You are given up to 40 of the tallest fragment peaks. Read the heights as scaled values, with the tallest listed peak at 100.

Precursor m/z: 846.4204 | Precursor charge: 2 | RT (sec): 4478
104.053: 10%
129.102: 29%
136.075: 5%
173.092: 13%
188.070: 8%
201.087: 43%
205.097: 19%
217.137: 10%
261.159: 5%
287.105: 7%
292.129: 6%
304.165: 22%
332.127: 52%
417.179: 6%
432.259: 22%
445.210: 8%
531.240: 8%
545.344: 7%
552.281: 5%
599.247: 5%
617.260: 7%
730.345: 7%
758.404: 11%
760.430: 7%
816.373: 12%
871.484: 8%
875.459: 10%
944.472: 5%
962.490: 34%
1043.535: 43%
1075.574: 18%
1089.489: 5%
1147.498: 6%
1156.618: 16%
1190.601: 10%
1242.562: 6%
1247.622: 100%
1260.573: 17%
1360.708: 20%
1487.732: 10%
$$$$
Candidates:
#1 AEMLGDLSDSQLKVW (very strong)
Modifications: none | Formula: C74H118N18O25S | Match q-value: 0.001 | Protein: Eukaryotic translation initiation factor 3 subunit K (EIF3K, Q9UBQ5) | Organism: Homo sapiens | Neutral mass: 1690.826 Da | Stretches of unproven order: A1-E2, S10-Q11
Fragment annotation: 104.053: M immonium; 173.092: a2; 201.087: b2; 205.097: y1; 304.165: y2; 332.127: b3; 417.179: int. MLGD; 432.259: y3; 445.210: b4; 545.344: y4; 599.247: b6-H2O; 617.260: b6; 730.345: b7; 760.430: y6; 875.459: y7; 962.490: y8; 1075.574: y9; 1147.498: b11; 1190.601: y10; 1242.562: b12-H2O; 1247.622: y11; 1260.573: b12; 1360.708: y12; 1487.732: b14

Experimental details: Organism of origin: Homo sapiens. Conditions of this sample: strain: C8166; material: T cell line cells; treatment: uninfected; extract: HLA class I-bound peptides (W6/32 immunoprecipitation). Measurement was carried out with no protease digestion. Mass spectrometer: Orbitrap Fusion Lumos.